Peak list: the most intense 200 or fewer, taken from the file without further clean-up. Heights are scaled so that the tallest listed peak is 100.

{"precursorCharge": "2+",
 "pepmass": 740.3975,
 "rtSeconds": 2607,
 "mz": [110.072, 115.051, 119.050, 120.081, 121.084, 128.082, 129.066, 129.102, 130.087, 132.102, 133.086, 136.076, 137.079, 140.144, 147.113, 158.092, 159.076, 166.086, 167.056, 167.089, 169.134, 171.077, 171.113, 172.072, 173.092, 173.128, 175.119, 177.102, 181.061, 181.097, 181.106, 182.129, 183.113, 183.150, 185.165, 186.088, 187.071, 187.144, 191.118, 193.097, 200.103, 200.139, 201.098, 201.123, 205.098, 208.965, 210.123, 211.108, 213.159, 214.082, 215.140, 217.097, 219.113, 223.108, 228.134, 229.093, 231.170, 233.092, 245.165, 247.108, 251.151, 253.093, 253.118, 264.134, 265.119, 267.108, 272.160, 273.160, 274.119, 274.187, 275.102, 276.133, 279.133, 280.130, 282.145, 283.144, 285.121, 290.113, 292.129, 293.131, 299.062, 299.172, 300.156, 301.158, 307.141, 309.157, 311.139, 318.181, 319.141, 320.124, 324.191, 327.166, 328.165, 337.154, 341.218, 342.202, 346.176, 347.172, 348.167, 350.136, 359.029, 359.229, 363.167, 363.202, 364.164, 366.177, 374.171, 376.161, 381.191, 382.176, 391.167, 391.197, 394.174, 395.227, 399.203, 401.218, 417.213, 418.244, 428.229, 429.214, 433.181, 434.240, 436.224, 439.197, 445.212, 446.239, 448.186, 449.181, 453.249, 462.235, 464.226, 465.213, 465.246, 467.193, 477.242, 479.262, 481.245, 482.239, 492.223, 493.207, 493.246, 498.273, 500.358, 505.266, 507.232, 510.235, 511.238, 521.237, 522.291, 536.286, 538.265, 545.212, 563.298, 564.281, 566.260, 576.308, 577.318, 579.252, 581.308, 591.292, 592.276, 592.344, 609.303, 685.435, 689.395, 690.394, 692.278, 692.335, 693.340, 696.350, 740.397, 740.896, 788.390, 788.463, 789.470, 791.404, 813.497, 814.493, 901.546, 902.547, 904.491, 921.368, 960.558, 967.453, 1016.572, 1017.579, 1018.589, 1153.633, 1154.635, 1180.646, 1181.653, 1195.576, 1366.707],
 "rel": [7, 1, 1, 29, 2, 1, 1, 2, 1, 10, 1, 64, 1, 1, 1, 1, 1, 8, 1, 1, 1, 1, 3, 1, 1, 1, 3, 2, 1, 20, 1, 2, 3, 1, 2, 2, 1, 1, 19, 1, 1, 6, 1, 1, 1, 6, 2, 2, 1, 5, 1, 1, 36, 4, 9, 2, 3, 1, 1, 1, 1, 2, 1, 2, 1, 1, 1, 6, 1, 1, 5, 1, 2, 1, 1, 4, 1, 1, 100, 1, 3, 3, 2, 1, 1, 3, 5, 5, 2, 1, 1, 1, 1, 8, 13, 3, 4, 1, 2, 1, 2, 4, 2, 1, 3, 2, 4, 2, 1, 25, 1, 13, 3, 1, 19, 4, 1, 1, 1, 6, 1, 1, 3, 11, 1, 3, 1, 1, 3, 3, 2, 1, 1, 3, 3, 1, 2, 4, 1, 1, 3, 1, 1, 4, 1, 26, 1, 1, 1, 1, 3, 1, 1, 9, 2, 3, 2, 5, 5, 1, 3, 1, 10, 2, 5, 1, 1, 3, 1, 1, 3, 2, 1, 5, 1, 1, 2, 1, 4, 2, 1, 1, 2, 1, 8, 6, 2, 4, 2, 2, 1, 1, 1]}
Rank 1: none found
Precursor neutral mass: 1478.780 Da

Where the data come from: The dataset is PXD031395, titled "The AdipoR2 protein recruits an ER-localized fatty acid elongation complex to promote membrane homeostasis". Organisms in this study: Caenorhabditis elegans and Homo sapiens. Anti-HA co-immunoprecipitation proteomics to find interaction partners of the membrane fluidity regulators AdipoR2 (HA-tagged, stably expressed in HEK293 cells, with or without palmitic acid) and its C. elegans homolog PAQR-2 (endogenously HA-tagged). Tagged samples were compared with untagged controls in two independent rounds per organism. Sample conditions: strain: HEK293; material: cells; extract: anti-HA immunoprecipitate; method: Q Exactive HF, HCD. Digestion: trypsin. Fragmentation method: HCD.